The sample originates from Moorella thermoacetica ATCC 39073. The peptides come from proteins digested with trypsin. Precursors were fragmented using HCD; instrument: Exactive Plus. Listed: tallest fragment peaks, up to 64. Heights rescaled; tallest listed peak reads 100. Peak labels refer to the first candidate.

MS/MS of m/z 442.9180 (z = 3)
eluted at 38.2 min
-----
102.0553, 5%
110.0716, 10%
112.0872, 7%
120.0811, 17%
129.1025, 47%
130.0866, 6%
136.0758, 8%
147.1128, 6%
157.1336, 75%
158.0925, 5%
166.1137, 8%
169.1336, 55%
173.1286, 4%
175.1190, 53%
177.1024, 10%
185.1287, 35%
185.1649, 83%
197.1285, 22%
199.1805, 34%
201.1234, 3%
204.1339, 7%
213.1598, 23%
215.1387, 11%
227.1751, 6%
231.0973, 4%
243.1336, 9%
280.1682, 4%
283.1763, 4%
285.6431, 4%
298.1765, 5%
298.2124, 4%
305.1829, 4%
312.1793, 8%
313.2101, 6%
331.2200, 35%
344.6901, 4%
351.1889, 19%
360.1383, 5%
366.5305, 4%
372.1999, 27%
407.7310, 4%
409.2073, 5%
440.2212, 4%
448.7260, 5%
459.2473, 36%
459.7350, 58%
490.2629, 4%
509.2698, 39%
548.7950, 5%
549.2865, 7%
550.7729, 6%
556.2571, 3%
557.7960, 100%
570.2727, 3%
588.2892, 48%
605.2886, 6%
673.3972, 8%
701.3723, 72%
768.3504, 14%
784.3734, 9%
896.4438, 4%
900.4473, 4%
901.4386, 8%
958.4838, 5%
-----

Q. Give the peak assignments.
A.
- y1 +R, 175.1190
- y2 +R, 331.2200
- y2++, 166.1137
- y4++ +ID, 280.1682
- y5++ +E, 344.6901
- y6++ +E, 409.2073
- y7++ +T, 459.7350
- y8++ +V, 509.2698
- y9++ +P, 557.7960
- y9+++, 372.1999
- b2 +VL, 213.1598
- y1-NH3, 158.0925
- y2-H2O, 313.2101
- y7-H2O, 900.4473
- y7-NH3, 901.4386
- y9-H2O++, 548.7950
- y9-NH3++, 549.2865
- a2, 185.1649
- internal PVT, 298.1765
- internal TEE, 360.1383
- internal PVTEE, 556.2571
- immonium E, 102.0553
- immonium R-NH3, 112.0872

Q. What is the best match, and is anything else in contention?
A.
#1 VLPVTEEIDRR | 99%